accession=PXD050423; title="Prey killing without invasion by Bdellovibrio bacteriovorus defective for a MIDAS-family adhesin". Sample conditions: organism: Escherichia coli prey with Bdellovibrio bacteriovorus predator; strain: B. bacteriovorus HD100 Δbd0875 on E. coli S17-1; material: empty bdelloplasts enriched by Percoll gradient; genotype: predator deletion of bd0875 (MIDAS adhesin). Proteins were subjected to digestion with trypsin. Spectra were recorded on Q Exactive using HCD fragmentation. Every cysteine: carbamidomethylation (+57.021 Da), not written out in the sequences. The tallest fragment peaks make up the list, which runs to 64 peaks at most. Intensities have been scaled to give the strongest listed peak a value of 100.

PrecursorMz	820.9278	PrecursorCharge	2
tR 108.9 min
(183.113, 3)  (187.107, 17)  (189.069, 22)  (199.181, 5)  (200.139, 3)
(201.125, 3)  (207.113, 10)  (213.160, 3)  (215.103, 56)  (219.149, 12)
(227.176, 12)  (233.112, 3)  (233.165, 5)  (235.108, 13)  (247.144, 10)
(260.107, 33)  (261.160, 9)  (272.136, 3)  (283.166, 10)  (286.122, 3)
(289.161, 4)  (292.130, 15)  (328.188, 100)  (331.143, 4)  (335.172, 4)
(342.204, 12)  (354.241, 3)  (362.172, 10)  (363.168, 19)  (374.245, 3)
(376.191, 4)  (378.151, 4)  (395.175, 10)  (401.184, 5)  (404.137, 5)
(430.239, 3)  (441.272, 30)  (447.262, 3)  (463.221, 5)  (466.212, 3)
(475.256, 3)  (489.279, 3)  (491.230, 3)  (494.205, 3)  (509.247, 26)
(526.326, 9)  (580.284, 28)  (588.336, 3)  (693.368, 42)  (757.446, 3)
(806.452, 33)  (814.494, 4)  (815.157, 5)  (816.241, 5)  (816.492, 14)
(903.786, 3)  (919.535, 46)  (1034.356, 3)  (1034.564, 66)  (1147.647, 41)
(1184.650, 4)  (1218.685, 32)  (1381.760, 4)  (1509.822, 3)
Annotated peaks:
| m/z | ion |
|---|---|
| 289.16 | y3 +GGR |
| 509.25 | y5 +GY |
| 580.28 | y6 +A |
| 693.37 | y7 +L |
| 806.45 | y8 +L |
| 919.54 | y9 +L |
| 1034.56 | y10 +D |
| 1147.65 | y11 +I |
| 1218.69 | y12 +A |
| 1381.76 | y13 +Y |
| 189.07 | b2 +MG |
| 260.11 | b3 +A |
| 494.21 | b5 +YA |
| 272.14 | y3-NH3 |
| 466.21 | a5 |
| 199.18 | internal-LL-CO |
| 207.11 | internal-AY-CO |
| 227.18 | internal-LL |
| 235.11 | internal-AY |
| 292.13 | internal-GAY |
| 342.20 | internal-IDL |
| 363.17 | internal-GAYA |
| 463.22 | internal-YAID |
Ranking:
1. MGAYAIDLLLAGYGGR (99%)
Molecular formula: C74H117N19O21S
Error: +1.1 ppm
Matched intensity: 55%
Bonds covered: 11 of 15
Residues whose order the peaks leave open: M1-G2, G12-Y13, G14-R16